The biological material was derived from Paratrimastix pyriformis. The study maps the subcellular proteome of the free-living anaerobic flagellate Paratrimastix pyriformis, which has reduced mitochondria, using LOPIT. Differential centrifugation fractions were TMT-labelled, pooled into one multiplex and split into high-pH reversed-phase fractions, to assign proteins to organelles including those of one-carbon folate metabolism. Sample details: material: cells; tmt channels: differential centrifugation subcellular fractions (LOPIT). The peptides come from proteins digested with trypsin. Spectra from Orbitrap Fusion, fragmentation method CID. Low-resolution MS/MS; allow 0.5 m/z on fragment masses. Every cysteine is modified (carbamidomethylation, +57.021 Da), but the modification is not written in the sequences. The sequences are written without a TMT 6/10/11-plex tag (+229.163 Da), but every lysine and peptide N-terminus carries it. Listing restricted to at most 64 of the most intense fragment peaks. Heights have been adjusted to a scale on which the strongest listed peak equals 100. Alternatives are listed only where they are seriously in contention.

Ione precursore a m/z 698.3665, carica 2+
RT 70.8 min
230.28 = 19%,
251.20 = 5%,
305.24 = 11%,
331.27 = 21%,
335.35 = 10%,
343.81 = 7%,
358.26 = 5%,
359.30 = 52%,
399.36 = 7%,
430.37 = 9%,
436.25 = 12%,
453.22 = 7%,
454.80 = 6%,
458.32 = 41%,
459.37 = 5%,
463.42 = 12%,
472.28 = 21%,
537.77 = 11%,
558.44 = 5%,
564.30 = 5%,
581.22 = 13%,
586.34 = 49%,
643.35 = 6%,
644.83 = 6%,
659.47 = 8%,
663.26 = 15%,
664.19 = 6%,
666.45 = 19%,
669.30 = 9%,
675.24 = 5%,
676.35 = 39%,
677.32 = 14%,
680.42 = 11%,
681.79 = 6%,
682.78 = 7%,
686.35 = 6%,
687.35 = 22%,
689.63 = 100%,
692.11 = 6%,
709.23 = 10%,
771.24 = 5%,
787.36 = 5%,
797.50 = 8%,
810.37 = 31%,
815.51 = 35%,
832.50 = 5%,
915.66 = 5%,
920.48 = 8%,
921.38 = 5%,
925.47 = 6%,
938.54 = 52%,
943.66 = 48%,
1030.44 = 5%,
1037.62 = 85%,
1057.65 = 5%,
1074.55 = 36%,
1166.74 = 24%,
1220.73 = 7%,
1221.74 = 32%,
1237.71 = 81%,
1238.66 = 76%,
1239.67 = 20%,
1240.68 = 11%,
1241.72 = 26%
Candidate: EVQTQQMFR - 99%
Theoretical neutral mass: 1394.7179 Da | Matched intensity: 56% | Protein match: DNA double-strand break repair Rad50 ATPase (PAPYR_5885, A0ABQ8UKV2) | Protein's organism: Paratrimastix pyriformis | Residues the ladder does not order: none
Ions assigned:
305.24 → y(2)-NH3
331.27 → a(1)
359.30 → b(1)
430.37 → a(2)
436.25 → y(3)-NH3
453.22 → y(3)
458.32 → b(2)
459.37 → b(2) 13C
558.44 → a(3)
564.30 → y(4)-NH3
581.22 → y(4)
586.34 → b(3)
659.47 → a(4)
687.35 → b(4)
689.63 → precursor-H2O++
797.50 → b(5)-H2O
810.37 → y(6)
815.51 → b(5)
920.48 → y(7)-H2O
925.47 → b(6)-H2O
938.54 → y(7)
943.66 → b(6)
1037.62 → y(8)
1057.65 → b(7)-NH3
1074.55 → b(7)
1221.74 → b(8)